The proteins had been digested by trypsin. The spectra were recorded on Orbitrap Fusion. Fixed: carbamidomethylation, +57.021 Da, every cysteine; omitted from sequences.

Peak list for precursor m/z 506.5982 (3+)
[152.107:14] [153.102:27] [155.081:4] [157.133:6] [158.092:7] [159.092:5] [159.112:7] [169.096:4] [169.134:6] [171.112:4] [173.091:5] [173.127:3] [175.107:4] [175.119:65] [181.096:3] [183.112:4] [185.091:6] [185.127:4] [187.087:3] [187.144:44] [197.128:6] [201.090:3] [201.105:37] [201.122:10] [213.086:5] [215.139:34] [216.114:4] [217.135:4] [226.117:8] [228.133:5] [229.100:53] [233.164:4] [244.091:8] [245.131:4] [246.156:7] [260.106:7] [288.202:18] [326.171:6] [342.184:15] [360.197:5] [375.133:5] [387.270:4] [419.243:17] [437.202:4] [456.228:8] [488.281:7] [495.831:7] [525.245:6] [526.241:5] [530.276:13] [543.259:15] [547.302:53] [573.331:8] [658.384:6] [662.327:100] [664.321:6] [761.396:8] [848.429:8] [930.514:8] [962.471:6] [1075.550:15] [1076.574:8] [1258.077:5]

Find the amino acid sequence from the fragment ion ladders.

Taking the precursor at m/z 506.5982 with its charge of 3+, we get a neutral mass of 1516.773 Da.

y ladder (C-terminus first), start = water + proton (19.018):
y1 175.119: +156.101 = R
y2 288.202: +113.083 = L/I
y3 419.243: +131.041 = M
y4 547.302: +128.059 = Q
y5 662.327: +115.025 = D
y6 761.396: +99.069 = V
y7 848.429: +87.033 = S
y8 962.471: +114.042 = N
y9 1075.550: +113.079 = L/I
From the last y ion to the intact peptide (MH+): 442.23 = unidentified residues

These steps get as far as <442.23>LNSVDQMLR, leaving the gaps open. L = Leu or Ile.

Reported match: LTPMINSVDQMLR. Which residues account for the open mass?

The gap of 442.23 is LTPM, calculated 442.225.
The whole peptide comes to 1516.774 Da, against 1516.773 measured.

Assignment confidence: very high
What each peak is:
ion	m/z
y1	175.119
y2	288.202
y3	419.243
y4	547.302
y5	662.327
y6	761.396
y7	848.429
y8	962.471
y9	1075.550
b2	215.139
y1-NH3	158.092
y4-NH3	530.276
b2-H2O	197.128
a2	187.144
int(PM-CO)	201.105
int(MI-CO)	217.135
int(IN)	228.133
int(PM)	229.100
int(DQ)	244.091
int(MI)	245.131
int(QM)	260.106
int(PMI)	342.184
int(DQM)	375.133
int(PMIN)	456.228
int(PMINS)	543.259